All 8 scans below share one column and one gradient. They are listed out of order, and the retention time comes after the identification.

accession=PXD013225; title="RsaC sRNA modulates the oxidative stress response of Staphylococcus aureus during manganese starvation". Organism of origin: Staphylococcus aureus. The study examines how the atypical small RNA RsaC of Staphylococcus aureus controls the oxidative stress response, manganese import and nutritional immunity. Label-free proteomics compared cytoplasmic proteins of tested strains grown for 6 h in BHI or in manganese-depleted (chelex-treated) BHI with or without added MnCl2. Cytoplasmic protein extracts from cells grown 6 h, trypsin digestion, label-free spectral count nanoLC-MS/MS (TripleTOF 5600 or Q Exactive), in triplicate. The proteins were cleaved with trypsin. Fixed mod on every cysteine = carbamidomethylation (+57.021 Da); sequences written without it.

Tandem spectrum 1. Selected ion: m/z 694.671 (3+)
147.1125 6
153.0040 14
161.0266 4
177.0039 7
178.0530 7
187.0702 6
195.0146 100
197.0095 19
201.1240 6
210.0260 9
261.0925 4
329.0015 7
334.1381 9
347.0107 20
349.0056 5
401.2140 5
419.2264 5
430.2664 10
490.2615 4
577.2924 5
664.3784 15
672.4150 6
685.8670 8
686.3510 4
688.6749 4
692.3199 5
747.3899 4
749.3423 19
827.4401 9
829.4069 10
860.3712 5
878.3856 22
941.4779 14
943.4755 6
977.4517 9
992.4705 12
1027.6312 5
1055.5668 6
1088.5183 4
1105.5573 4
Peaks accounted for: y(1) at 147.1125, y(2)-NH3 at 201.1240, y(5)-H2O at 401.2140, y(5) at 419.2264, y(6) at 490.2615, y(7) at 577.2924, precursor-H2O(3+) at 688.6749, y(8) at 692.3199, y(9) at 749.3423, b(7) at 829.4069, y(10)-H2O at 860.3712, y(10) at 878.3856, y(11) at 977.4517, b(8) at 992.4705, b(9)-NH3 at 1088.5183, b(9) at 1105.5573
Best hit: NTEKNELYLVEGDSAGGSAK (confidence 0.99)
RT (min): 94.2

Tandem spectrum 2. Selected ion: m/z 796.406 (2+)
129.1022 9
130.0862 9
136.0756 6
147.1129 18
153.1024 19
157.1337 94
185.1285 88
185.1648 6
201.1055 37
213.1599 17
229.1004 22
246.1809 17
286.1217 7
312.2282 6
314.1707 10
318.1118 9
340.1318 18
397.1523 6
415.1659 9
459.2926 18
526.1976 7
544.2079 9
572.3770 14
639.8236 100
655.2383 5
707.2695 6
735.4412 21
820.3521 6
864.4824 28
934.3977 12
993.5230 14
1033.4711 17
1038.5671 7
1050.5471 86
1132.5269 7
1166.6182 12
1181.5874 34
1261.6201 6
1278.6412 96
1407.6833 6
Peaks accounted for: y(1)-H2O at 129.1022, y(1)-NH3 at 130.0862, Y immonium at 136.0756, y(1) at 147.1129, a(2) at 157.1337, b(2) at 185.1285, int(PM-CO) at 201.1055, int(PM) at 229.1004, y(2) at 246.1809, int(PMG) at 286.1217, b(3) at 314.1707, int(MGE) at 318.1118, int(EPMG) at 415.1659, y(4) at 459.2926, int(PMGEE) at 544.2079, y(5) at 572.3770, y(11)(2+) at 639.8236, int(PMGEEY) at 707.2695, y(6) at 735.4412, y(7) at 864.4824, y(8) at 993.5230, y(9) at 1050.5471, y(10) at 1181.5874, y(11)-NH3 at 1261.6201, y(11) at 1278.6412, y(12) at 1407.6833
Best hit: ALEPMGEEYLNVVK (confidence 0.99)
RT (min): 121.9

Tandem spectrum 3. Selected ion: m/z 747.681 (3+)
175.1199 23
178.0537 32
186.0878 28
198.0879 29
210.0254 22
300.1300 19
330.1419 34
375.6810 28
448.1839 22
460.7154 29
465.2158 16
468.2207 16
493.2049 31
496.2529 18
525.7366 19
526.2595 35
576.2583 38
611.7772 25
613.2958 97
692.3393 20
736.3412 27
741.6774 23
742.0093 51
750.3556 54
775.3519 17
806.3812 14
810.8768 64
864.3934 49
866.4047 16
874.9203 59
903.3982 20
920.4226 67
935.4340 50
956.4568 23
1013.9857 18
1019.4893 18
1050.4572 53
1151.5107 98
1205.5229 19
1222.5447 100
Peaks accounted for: y(1) at 175.1199, int(AN) at 186.0878, b(3)-H2O at 198.0879, int(ANN) at 300.1300, b(4) at 330.1419, y(6)(2+) at 375.6810, b(9)(2+) at 460.7154, y(8)(2+) at 468.2207, b(5) at 493.2049, y(9)(2+) at 525.7366, y(4) at 526.2595, y(10)(2+) at 576.2583, y(11)(2+) at 611.7772, y(5) at 613.2958, b(7) at 692.3393, precursor-H2O(3+) at 741.6774, precursor-NH3(3+) at 742.0093, y(6) at 750.3556, y(14)(2+) at 775.3519, b(8) at 806.3812, y(15)(2+) at 810.8768, y(7) at 864.3934, y(16)-NH3(2+) at 866.4047, y(16)(2+) at 874.9203, b(9)-NH3 at 903.3982, b(9) at 920.4226, y(8) at 935.4340, y(17)(2+) at 956.4568, b(10) at 1019.4893, y(9) at 1050.4572, y(10) at 1151.5107, y(11)-NH3 at 1205.5229, y(11) at 1222.5447
Best hit: GSANYKANNVATDANHSYTSR (confidence 0.99)
RT (min): 70.4

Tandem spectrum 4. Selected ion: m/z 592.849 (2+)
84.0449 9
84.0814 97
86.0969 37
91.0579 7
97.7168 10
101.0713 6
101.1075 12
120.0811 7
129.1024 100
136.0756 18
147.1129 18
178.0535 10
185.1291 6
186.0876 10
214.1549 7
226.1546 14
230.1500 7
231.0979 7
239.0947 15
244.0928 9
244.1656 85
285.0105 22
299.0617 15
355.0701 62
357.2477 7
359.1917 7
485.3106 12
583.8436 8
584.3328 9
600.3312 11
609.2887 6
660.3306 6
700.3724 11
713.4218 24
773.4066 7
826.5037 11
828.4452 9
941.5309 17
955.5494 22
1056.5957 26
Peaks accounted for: E-H2O immonium at 84.0449, K-NH3 immonium at 84.0814, L/I immonium at 86.0969, Q immonium at 101.0713, a(1) at 101.1075, y(1)-H2O at 129.1024, y(1) at 147.1129, y(2)-H2O at 226.1546, b(2) at 230.1500, int(TE) at 231.0979, int(DQ) at 244.0928, y(2) at 244.1656, y(3) at 357.2477, b(3) at 359.1917, y(4) at 485.3106, precursor-H2O(2+) at 583.8436, precursor-NH3(2+) at 584.3328, y(5) at 600.3312, y(6) at 713.4218, y(7) at 826.5037, b(7) at 828.4452, b(8) at 941.5309, y(8) at 955.5494, y(9) at 1056.5957
Best hit: KTEILDQLPK (confidence 0.99)
RT (min): 95.5

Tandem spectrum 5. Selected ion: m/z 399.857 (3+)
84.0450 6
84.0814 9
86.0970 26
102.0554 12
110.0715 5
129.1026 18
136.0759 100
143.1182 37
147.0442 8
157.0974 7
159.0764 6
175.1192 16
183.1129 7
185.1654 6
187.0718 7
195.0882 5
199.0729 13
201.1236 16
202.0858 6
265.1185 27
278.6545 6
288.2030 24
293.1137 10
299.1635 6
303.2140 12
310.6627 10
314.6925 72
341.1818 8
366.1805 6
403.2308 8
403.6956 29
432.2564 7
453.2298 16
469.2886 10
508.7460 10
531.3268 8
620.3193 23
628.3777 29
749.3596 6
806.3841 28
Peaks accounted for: E-H2O immonium at 84.0450, K-NH3 immonium at 84.0814, E immonium at 102.0554, int(VG-CO) at 129.1026, Y immonium at 136.0759, int(VG) at 157.0974, int(GE-CO) at 159.0764, y(1) at 175.1192, int(GE) at 187.0718, a(2) at 265.1185, b(2) at 293.1137, y(2) at 303.2140, y(5)(2+) at 310.6627, y(6)-H2O(2+) at 366.1805, y(7)(2+) at 403.6956, y(3) at 432.2564, y(8)(2+) at 453.2298, y(9)-H2O(2+) at 508.7460, y(5) at 620.3193, y(6) at 749.3596, y(7) at 806.3841
Best hit: YEVGEGMEKR (confidence 0.99)
RT (min): 56.9

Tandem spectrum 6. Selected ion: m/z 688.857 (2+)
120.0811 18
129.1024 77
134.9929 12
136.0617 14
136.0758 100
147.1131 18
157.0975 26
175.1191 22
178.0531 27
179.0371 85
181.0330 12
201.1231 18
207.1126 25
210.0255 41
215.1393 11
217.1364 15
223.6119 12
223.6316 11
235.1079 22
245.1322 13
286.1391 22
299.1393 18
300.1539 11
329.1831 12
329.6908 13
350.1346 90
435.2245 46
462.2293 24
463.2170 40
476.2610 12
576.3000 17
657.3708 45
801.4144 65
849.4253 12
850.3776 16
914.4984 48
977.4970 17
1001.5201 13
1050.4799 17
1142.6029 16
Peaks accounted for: y(1)-H2O at 129.1024, Y immonium at 136.0758, y(1) at 147.1131, a(2) at 207.1126, b(2) at 235.1079, int(ADI) at 300.1539, b(3) at 350.1346, a(4) at 435.2245, y(5) at 462.2293, b(4) at 463.2170, b(5) at 576.3000, y(8) at 801.4144, y(9) at 914.4984, y(11) at 1142.6029
Best hit: YADIIIPEGGSNK (confidence 0.99)
RT (min): 89.9

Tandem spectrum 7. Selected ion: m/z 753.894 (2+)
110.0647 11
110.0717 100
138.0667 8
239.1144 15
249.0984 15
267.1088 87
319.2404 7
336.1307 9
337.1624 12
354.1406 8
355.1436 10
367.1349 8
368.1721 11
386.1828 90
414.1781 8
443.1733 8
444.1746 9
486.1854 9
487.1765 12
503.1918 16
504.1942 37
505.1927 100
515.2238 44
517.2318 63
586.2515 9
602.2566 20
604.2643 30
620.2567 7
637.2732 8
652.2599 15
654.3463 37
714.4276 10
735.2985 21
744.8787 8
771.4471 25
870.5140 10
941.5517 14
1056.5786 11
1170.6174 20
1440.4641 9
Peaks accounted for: H immonium at 110.0717, b(3) at 337.1624, int(HND) at 367.1349, b(6) at 637.2732, y(13)(2+) at 654.3463, y(7) at 714.4276, precursor-H2O(2+) at 744.8787, y(8) at 771.4471, y(9) at 870.5140, y(10) at 941.5517, y(11) at 1056.5786, y(12) at 1170.6174
Best hit: AQHNDAVGPTKGGVR (confidence 0.99)
RT (min): 46.2

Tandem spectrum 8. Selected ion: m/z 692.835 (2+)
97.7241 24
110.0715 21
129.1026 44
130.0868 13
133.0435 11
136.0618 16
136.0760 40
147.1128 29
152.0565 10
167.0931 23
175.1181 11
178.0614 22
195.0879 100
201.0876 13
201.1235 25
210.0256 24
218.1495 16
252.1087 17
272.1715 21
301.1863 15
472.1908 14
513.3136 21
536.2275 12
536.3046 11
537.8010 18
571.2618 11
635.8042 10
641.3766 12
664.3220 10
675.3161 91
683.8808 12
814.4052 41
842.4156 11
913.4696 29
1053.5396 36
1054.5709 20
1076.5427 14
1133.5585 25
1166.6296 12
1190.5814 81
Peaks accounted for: H immonium at 110.0715, Y immonium at 136.0760, a(2) at 167.0931, y(1) at 175.1181, b(2) at 195.0879, b(3) at 252.1087, y(2) at 272.1715, b(5) at 472.1908, y(4) at 513.3136, b(6) at 571.2618, y(12)(2+) at 664.3220, y(7) at 814.4052, y(8) at 913.4696, y(9) at 1076.5427, y(10) at 1133.5585, y(11) at 1190.5814
Best hit: GHGGYVGEDQIPR (confidence 0.99)
RT (min): 80.5